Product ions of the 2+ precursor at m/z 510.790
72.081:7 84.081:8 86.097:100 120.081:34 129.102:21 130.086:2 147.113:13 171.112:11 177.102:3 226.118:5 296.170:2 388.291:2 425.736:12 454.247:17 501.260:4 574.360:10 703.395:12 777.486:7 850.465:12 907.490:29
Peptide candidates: {"IGFEADKLK": "near certain, 99%"}
Theoretical neutral mass: 1019.5651 Da; Intensity explained: 91%; Cleavages seen: 6 of 8; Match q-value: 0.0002; Organism: Pseudomonas putida; Stretches of unproven order: A5-D6, K7-L8
Identified fragments: [(147.113, "y1"), (388.291, "y3"), (574.360, "y5"), (703.395, "y6"), (850.465, "y7"), (425.736, "y7++"), (907.490, "y8"), (454.247, "y8++"), (171.112, "b2"), (129.102, "y1-H2O"), (130.086, "y1-NH3"), (84.081, "immonium K-NH3"), (86.097, "immonium L/I"), (120.081, "immonium F")]

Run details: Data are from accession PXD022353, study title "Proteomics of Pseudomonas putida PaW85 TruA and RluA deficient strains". The sample comes from Pseudomonas putida KT2440. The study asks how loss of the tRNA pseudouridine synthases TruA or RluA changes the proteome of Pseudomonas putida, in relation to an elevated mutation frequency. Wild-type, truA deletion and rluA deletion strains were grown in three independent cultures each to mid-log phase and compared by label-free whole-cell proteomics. Recorded for this sample: strain: PaW85 (KT2440 isogenic); material: whole cells; genotype: rluA deletion; medium: M9 glucose + casamino acids; time: mid-log phase. Proteolysis: trypsin. The mass spectrometer used for acquisition was LTQ Orbitrap XL.